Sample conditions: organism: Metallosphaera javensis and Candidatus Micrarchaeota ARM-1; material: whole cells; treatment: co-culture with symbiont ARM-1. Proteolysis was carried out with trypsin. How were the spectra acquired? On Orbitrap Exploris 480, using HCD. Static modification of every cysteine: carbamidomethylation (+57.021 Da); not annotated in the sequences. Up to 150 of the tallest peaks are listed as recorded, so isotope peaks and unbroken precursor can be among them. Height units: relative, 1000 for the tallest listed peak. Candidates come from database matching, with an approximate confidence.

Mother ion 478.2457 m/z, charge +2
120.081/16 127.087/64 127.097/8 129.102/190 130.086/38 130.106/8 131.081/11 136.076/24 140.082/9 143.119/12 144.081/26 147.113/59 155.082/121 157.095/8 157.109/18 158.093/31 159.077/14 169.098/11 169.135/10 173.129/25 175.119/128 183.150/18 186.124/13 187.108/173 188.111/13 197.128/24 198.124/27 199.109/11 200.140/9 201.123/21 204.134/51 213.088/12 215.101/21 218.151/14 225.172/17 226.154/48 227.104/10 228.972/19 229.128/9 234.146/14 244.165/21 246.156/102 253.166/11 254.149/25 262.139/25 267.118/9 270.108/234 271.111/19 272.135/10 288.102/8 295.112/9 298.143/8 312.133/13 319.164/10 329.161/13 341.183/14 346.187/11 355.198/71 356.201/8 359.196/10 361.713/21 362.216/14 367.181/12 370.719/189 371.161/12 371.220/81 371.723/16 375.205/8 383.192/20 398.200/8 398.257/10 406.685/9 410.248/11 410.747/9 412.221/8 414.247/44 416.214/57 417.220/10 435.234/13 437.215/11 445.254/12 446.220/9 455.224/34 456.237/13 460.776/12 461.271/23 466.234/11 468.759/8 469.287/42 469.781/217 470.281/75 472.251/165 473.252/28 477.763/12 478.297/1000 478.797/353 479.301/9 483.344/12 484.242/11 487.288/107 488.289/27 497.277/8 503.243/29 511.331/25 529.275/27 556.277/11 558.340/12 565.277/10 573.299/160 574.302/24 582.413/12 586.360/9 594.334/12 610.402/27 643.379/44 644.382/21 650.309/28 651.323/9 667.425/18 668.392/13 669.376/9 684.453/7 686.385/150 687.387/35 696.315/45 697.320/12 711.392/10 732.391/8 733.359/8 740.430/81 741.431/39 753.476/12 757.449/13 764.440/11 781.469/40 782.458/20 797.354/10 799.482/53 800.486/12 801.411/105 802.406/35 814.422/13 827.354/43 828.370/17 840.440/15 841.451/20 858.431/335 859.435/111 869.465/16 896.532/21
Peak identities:
mz,ion
175.119,y1 +R
246.156,y2 +A
472.251,y4 +PE
573.299,y5 +T
686.385,y6 +I
801.411,y7 +D
858.431,y8 +G
155.082,b2 +PG
270.108,b3 +D
383.192,b4 +I
484.242,b5 +T
157.109,y1-H2O
158.093,y1-NH3
229.128,y2-NH3
455.224,y4-NH3
556.277,y5-NH3
466.234,b5-H2O
127.087,a2
355.198,a4
271.111,b3 iso1
356.201,a4 iso1
473.252,y4 iso1
574.302,y5 iso1
687.387,y6 iso1
859.435,y8 iso1
Best hit: PGDITPEAR
Confidence in the match: very strong, 99%
Mods: none | Chemical formula: C40H66N12O15 | Precursor mass error: -0.2 ppm | Intensity explained: 31% | Observed mass: 954.477 Da | Order taken from the database: P6-E7